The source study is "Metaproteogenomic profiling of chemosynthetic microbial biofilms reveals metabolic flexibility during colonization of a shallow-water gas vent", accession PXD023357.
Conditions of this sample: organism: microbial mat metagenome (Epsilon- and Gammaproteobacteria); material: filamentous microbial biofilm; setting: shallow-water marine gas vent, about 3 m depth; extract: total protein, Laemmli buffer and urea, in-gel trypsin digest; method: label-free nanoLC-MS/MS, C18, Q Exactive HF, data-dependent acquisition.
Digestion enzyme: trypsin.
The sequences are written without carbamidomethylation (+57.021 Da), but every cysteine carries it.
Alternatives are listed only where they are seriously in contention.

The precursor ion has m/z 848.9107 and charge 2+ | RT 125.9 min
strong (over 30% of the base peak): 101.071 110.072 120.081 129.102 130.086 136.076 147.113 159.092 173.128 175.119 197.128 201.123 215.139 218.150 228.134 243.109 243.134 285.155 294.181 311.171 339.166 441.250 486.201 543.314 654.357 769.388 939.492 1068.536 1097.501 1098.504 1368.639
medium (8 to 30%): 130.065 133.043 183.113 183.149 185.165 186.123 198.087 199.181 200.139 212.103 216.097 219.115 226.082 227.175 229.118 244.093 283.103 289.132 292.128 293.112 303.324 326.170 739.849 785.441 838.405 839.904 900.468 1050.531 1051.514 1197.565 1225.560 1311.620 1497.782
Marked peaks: y1-H2O at 129.102, y8 at 939.492, Imm-F at 120.081, y1 at 147.113, y3 at 441.250, y12 at 1368.639, y6 at 769.388, y9 at 1068.536, b2 at 201.123, y2 at 294.181, b3-H2O at 311.171, Imm-Q at 101.071, a2 at 173.128, y1-NH3 at 130.086, y5 at 654.357, y9-H2O at 1050.531, b2-H2O at 183.113, prec-H2O 2+ at 839.904, y9-NH3 at 1051.514, y13-H2O 2+ at 739.849, y11 at 1311.620
First choice: ISQGNEEGIDNVFFK (secure, 99%)